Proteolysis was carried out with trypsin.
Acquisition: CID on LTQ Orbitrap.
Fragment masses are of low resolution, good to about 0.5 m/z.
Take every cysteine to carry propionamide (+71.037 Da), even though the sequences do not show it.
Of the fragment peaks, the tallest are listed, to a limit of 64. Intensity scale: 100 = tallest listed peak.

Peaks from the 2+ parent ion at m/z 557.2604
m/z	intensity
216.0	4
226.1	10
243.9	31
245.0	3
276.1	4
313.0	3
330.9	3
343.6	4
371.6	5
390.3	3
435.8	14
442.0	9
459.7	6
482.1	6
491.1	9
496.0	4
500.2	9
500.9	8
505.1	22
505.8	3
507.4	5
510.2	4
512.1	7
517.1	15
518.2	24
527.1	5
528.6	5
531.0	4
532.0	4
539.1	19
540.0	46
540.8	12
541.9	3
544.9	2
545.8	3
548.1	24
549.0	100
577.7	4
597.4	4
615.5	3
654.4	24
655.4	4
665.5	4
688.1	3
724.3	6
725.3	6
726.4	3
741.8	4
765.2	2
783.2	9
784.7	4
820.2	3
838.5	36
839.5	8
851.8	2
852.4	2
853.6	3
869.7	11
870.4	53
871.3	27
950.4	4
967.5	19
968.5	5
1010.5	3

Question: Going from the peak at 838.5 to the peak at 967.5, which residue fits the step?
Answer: Spacing 129.0 -> glutamate (E), residue mass 129.0.

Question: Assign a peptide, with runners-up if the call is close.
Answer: NESEHQIEK
Confidence: very high

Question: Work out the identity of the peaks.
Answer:
276.1	y2
517.1	y4
654.4	y5
783.2	y6
870.4	y7
435.8	y7^2
243.9	b2
838.5	b7
967.5	b8
852.4	y7-18
491.1	y8-18^2
226.1	b2-18
313.0	b3-18
442.0	b4-18
820.2	b7-18
950.4	b8-17
216.0	a2
500.2	y8^2 or y4-17
548.1	parent-18^2
549.0	parent-17^2
655.4	y5 iso1
839.5	b7 iso1
871.3	y7 iso1
968.5	b8 iso1

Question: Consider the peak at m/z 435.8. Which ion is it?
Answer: Peak m/z 435.8 -> y7^2: the last 7 residues (SEHQIEK), charge 2+.